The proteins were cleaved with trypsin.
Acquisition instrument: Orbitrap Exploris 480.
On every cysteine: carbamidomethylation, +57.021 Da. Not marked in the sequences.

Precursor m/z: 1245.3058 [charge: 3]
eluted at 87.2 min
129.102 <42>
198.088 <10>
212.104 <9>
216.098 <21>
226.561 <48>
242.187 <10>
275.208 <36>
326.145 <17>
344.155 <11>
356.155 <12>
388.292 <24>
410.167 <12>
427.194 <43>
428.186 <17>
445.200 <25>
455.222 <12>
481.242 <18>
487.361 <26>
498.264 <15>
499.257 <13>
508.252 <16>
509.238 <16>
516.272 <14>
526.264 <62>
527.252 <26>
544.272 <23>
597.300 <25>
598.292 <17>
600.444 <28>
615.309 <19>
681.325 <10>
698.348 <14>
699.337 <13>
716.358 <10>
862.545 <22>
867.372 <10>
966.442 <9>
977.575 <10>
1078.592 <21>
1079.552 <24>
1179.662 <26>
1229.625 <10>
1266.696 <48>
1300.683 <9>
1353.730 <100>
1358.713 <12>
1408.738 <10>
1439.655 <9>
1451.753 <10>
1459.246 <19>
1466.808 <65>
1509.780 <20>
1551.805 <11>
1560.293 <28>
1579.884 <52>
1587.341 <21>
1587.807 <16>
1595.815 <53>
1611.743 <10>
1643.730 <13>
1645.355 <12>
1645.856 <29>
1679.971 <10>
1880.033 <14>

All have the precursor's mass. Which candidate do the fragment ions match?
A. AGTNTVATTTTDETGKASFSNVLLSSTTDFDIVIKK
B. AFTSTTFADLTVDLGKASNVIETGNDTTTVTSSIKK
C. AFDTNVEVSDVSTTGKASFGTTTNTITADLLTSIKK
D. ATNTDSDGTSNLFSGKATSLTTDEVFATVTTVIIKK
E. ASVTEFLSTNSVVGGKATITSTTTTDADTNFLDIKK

A, AGTNTVATTTTDETGKASFSNVLLSSTTDFDIVIKK.

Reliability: 99%
Annotated peaks: 275.208: y2 +KK, 388.292: y3 +I, 487.361: y4 +V, 600.444: y5 +I, 862.545: y7 +FD, 977.575: y8 +D, 1179.662: y10 +TT, 1266.696: y11 +S, 1353.730: y12 +S, 1466.808: y13 +L, 1579.884: y14 +L, 1880.033: y17 +SNV, 1300.683: y24++, 1408.738: y26++ +TD, 1459.246: y27++ +T, 1509.780: y28++ +T, 1560.293: y29++ +T, 1595.815: y30++ +A, 1645.355: y31++ +V, 344.155: b4, 445.200: b5 +T, 544.272: b6 +V, 615.309: b7 +A, 716.358: b8 +T, 129.102: y1-H2O, 1551.805: y29-NH3++, 212.104: b3-H2O, 326.145: b4-H2O, 427.194: b5-H2O, 526.264: b6-H2O, 527.252: b6-NH3, 597.300: b7-H2O, 698.348: b8-H2O, 699.337: b8-NH3, 198.088: int. TN-H2O, 216.098: int. TN, 242.187: int. IK, 1645.856: y31++ iso1